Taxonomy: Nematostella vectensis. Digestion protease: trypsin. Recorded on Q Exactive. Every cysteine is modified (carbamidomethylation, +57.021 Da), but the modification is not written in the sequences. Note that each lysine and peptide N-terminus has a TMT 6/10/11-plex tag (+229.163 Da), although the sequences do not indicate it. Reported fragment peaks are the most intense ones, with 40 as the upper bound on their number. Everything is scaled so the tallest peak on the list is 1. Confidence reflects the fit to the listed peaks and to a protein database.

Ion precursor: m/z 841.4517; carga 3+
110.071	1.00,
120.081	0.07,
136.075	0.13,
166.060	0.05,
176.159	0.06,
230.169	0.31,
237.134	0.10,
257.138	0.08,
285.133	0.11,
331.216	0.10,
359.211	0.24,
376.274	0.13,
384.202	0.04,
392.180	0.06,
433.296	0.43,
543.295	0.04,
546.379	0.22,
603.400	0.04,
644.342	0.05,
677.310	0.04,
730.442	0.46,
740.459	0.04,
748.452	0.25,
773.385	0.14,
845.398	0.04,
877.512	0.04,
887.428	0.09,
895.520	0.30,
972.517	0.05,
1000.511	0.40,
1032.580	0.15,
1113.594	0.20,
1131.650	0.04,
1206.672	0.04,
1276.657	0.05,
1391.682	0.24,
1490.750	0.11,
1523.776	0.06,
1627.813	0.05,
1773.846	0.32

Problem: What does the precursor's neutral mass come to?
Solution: M = (m/z − 1.00728) × 3 = 2521.333 Da.

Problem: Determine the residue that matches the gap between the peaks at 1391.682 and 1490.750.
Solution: The step is 99.068; valine (V) has residue mass 99.068 and matches it.

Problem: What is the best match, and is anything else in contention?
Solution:
* EPSTENLLYDVHFW[+15.9949]IGK (90%)

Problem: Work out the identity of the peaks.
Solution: y1 = 376.27 | y2 = 433.30 | y3 = 546.38 | y4 = 748.45 | y5 = 895.52 | y6 = 1032.58 | y7 = 1131.65 | b1 = 359.21 | b3 = 543.30 | b4 = 644.34 | b5 = 773.39 | b6 = 887.43 | b7 = 1000.51 | b8 = 1113.59 | b9 = 1276.66 | b10 = 1391.68 | b11 = 1490.75 | b12 = 1627.81 | y4-H2O = 730.44 | a1 = 331.22 | a7 = 972.52 | int. VH = 237.13 | int. HF-CO = 257.14 | int. HF = 285.13 | int. VHF = 384.20 | int. LYD = 392.18 | imm H = 110.07 | imm F = 120.08 | imm Y = 136.08 | tag ion = 230.17

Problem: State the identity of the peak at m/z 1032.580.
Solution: The ion observed at m/z 1032.580 is y6. It represents the last 6 residues (HFWIGK), charge 1+.

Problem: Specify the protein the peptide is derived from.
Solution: Gelsolin-like domain-containing protein (NEMVEDRAFT_v1g98476, A7RZ88), residues 83 to 99.

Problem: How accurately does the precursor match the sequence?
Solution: The m/z calculates to 841.4492, so the error is +2.9 ppm.

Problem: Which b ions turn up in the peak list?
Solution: b1, b3, b4, b5, b6, b7, b8, b9, b10, b11 and b12.